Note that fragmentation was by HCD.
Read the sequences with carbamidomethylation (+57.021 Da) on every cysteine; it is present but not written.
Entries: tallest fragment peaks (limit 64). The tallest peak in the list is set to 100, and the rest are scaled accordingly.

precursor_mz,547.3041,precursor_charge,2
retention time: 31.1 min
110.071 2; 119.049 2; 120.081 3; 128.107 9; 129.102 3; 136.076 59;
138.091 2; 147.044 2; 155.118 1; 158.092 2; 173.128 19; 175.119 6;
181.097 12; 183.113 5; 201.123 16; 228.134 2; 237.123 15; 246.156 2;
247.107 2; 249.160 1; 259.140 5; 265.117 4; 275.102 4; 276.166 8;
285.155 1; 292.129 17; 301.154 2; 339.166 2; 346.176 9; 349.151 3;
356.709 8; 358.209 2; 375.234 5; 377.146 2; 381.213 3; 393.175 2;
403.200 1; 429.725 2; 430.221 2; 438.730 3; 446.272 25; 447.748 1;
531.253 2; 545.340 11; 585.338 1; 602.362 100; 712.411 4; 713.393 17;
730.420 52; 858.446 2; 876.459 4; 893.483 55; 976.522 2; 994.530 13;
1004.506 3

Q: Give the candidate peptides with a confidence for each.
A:
- VTYQGVAVTR	0.99

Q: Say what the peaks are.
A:
175.12: y1
276.17: y2
375.23: y3
446.27: y4
545.34: y5
602.36: y6
730.42: y7
893.48: y8
994.53: y9
201.12: b2
158.09: y1-NH3
259.14: y2-NH3
358.21: y3-NH3
585.34: y6-NH3
712.41: y7-H2O
713.39: y7-NH3
356.71: y7-H2O^2
876.46: y8-NH3
438.73: y8-NH3^2
976.52: y9-H2O
183.11: b2-H2O
346.18: b3-H2O
531.25: b5-H2O
173.13: a2
228.13: int GVA
237.12: int TY-CO
247.11: int TY-H2O
265.12: int TY
285.16: int QGV
292.13: int YQ
349.15: int YQG
393.18: int TYQ
136.08: imm(Y)

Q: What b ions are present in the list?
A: b2.

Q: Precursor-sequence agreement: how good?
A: theoretical_mz=547.3037; error=+0.8 ppm.

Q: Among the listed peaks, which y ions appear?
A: y1, y2, y3, y4, y5, y6, y7, y8 and y9.

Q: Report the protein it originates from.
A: Ectonucleotide pyrophosphatase/phosphodiesterase family member 7 (ENPP7, Q6UWV6), residues 147 to 156.